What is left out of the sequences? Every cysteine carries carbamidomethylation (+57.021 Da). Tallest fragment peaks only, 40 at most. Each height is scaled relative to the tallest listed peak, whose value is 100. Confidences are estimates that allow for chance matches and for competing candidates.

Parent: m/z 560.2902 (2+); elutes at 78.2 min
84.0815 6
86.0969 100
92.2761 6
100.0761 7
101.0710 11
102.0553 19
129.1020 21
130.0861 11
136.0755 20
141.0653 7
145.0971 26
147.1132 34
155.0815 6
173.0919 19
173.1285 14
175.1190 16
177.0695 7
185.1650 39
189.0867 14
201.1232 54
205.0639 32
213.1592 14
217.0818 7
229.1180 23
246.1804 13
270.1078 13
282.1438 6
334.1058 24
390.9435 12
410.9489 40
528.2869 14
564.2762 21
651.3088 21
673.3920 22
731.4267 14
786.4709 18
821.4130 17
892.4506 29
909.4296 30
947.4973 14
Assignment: M[+15.9949]GELLGQEVK - firm, 99%
Calculated monoisotopic mass: 1118.5642 Da; Precursor error: +1.5 ppm; Bonds covered: 5 of 9; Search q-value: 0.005; Observed mass: 1118.566 Da
Assignments:
84.0815 6 K-NH3 immonium
86.0969 100 L/I immonium
92.2761 6 ?
100.0761 7 ?
101.0710 11 Q immonium
102.0553 19 E immonium
129.1020 21 y1-H2O
130.0861 11 y1-NH3
136.0755 20 ?
141.0653 7 b2-CH4SO
145.0971 26 ?
147.1132 34 y1
155.0815 6 ?
173.0919 19 ?
173.1285 14 ?
175.1190 16 ?
177.0695 7 a2
185.1650 39 ?
189.0867 14 ?
201.1232 54 ?
205.0639 32 b2
213.1592 14 ?
217.0818 7 ?
229.1180 23 ?
246.1804 13 y2
270.1078 13 b3-CH4SO
282.1438 6 ?
334.1058 24 b3
390.9435 12 ?
410.9489 40 ?
528.2869 14 parent-CH4SO++
564.2762 21 ?
651.3088 21 ?
673.3920 22 y6
731.4267 14 ?
786.4709 18 y7
821.4130 17 ?
892.4506 29 ?
909.4296 30 ?
947.4973 14 ?
Another precursor seems to contribute: EVAGLSPYER, charge 2, m/z 560.78; its peaks: 175.1190: y1, 229.1180: b2, 564.2762: y4, 651.3088: y5, 821.4130: y7, 892.4506: y8

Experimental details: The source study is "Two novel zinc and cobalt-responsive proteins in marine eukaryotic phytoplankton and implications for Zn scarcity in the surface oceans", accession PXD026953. Peptides were produced with trypsin as the protease. Note that the instrument was Q Exactive.